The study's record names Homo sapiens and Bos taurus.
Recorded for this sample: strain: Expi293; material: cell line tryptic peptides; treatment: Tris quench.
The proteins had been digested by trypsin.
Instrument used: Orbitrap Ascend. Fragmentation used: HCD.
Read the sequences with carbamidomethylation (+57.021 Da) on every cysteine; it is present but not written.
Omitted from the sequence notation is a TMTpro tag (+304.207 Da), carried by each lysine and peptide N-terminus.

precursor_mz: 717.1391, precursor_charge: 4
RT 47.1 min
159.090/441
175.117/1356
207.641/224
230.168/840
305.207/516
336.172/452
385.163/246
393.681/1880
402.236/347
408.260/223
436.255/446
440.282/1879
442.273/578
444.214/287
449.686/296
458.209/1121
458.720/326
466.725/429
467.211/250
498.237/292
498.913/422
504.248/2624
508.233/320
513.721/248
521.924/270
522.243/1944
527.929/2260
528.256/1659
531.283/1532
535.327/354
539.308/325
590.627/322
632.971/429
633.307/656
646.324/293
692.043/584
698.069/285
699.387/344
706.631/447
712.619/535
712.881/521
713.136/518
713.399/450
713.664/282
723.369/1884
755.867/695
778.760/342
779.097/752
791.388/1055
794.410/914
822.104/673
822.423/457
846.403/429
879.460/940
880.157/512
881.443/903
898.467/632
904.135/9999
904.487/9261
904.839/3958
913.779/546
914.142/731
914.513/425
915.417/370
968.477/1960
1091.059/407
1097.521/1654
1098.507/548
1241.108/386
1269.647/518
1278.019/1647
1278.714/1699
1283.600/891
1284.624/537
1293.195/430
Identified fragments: y1 (175.12), a1 (408.26), b1 (436.26), y4 (531.28), b2 (535.33), y5 (646.32), y12+++ (692.04), precursor-NH3++++ (712.88), precursor-NH3++++ iso1 (713.14), b12+++ (779.10), b13+++ (822.10), y7 (846.40), y8 (1278.71)
Matches:
  MVQEAEKYKAEDEVQR	strong, 90%
PTMs: only the fixed ones; Precursor error: -8.7 ppm; Explained intensity: 12%; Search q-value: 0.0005; Measured neutral mass: 2864.527 Da; Stretches of unproven order: Q3-E4, A5-Y8, A10-E11, V14-Q15